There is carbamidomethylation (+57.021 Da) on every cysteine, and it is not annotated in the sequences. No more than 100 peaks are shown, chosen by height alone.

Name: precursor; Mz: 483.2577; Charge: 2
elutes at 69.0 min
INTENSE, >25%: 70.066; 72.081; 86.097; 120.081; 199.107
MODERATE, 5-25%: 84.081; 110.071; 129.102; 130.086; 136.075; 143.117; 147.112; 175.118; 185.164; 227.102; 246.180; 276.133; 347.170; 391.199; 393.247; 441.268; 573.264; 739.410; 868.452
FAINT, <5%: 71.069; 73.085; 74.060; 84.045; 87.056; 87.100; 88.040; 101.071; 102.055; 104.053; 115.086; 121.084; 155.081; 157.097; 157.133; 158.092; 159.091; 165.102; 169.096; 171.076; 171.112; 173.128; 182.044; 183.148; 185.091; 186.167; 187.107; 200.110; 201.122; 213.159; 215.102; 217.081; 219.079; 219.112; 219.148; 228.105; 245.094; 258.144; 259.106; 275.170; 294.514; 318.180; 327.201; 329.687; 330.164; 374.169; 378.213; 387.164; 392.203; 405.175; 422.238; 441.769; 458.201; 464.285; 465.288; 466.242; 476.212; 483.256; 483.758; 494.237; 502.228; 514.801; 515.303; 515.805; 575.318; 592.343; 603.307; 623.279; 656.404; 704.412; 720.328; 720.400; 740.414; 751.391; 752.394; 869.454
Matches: {"PEFQAFVK": "near certain"}
Chemical formula: C47H68N10O12 | Backbone bonds with an ion: 7 of 7 | Protein match: Apolipoprotein A-II (apoa2, A0A671WM58) | Position in protein: 115-122 | Observed mass: 964.501 Da | Stretches of unproven order: none
Ion assignments:
147.112	y1
246.180	y2
393.247	y3
464.285	y4
592.343	y5
739.410	y6
868.452	y7
227.102	b2
374.169	b3
502.228	b4
573.264	b5
720.328	b6
129.102	y1-H2O
130.086	y1-NH3
575.318	y5-NH3
199.107	a2
483.256	p^2+
219.112	AF internal
276.133	FQ internal
318.180	AFV internal
347.170	FQA internal
387.164	EFQ-H2O internal
405.175	EFQ internal
476.212	EFQA internal
494.237	FQAF internal
70.066	imm(P)
72.081	imm(V)
84.045	imm(E-H2O)
84.081	imm(K-NH3)
101.071	imm(Q)
102.055	imm(E)
120.081	imm(F)
71.069	imm(P) iso1
73.085	imm(V) iso1
121.084	imm(F) iso1
200.110	a2 iso1
228.105	b2 iso1
465.288	y4 iso1
483.758	p^2+ iso1
740.414	y6 iso1
869.454	y7 iso1

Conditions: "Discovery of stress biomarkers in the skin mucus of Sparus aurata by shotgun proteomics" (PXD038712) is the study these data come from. Origin (species): Sparus aurata. Sample details: material: skin mucus; treatment: hypoxia. Protein cleavage by trypsin. Measured on Q Exactive.